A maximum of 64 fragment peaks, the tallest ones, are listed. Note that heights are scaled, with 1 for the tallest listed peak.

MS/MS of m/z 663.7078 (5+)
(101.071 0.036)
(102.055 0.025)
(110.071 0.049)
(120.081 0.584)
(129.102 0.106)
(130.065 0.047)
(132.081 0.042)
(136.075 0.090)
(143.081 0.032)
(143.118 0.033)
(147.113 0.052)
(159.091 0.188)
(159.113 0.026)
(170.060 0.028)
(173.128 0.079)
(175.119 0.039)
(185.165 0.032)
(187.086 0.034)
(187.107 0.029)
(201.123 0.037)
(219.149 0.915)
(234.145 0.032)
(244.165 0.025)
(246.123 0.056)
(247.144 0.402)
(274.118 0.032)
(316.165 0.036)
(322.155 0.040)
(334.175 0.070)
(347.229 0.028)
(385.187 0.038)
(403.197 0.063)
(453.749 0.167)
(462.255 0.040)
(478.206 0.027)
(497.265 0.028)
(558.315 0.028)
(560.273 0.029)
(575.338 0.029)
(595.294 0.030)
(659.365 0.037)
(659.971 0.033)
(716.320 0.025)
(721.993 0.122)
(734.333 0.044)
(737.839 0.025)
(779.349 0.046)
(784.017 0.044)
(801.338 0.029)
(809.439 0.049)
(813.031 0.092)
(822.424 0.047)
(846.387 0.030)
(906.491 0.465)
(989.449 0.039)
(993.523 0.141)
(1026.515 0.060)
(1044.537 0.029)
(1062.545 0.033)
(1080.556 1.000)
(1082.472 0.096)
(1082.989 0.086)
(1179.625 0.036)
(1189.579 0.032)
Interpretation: WYQMGIVSWGEGC(cam)DRDGKYGFYTHVFR (high)
Mods: carbamidomethylation on C13
Molecular formula: C152H208N40O41S2
Share of listed intensity explained: 27%
Cleavages seen: 12 of 26
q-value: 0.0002
Observed mass: 3313.503 Da
Order taken from the database: W1-Q3, M4-I6, G10-E11, G12-K18, G20-F21, H24-F26
Fragment ions: 175.119: y1, 558.315: y4, 659.365: y5, 822.424: y6, 1026.515: y8, 1189.579: y9, 595.294: y9^2, 989.449: y16^2, 659.971: y16^3, 721.993: y18^3, 784.017: y19^3, 813.031: y20^3, 478.206: b3, 779.349: b6, 322.155: a2, 101.071: immonium Q, 102.055: immonium E, 110.071: immonium H, 120.081: immonium F, 136.075: immonium Y, 159.091: immonium W

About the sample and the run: Species listed for the study: Homo sapiens and Mycobacterium tuberculosis H37Rv. The protease here was trypsin. The measurements were made on Q Exactive HF-X.